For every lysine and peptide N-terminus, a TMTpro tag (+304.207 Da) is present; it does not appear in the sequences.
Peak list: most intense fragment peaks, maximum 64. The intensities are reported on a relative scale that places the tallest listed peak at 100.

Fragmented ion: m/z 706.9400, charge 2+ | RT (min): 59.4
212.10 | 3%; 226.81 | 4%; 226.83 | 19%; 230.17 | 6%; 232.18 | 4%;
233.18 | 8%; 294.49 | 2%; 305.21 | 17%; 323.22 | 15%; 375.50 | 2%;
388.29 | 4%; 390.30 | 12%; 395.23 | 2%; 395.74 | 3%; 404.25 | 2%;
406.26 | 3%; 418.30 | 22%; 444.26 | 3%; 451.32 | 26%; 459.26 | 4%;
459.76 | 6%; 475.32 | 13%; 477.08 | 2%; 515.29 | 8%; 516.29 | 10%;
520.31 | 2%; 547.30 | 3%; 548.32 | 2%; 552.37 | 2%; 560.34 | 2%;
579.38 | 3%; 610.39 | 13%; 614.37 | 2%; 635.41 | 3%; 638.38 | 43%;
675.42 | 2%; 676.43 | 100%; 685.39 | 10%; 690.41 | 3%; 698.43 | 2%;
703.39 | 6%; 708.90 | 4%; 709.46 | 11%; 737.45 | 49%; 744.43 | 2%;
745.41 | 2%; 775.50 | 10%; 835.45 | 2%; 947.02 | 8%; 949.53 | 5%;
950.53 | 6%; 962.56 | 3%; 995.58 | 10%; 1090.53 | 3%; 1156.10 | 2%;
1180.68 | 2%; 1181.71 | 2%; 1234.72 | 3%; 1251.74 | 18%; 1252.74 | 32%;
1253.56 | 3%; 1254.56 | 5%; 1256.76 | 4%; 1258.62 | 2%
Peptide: IGYVPQK (firm, 99%)
Mass error: -2.1 ppm
Bond coverage: 6 of 6
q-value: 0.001
Precursor neutral mass: 1411.865 Da
Order not fixed by the main ion series: none
Marked peaks:
- 676.43: y3
- 737.45: b4
- 638.38: b3
- 451.32: y1
- 418.30: b1
- 305.21: whole tag
- 475.32: b2
- 610.39: a3
- 390.30: a1
- 709.46: a4
- 995.58: y6
- 775.50: y4
- 962.56: b6
- 579.38: y2
- 698.43: parent-NH3++

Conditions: The enzyme used for digestion was trypsin. Measurements were performed with Orbitrap Fusion Lumos as the instrument.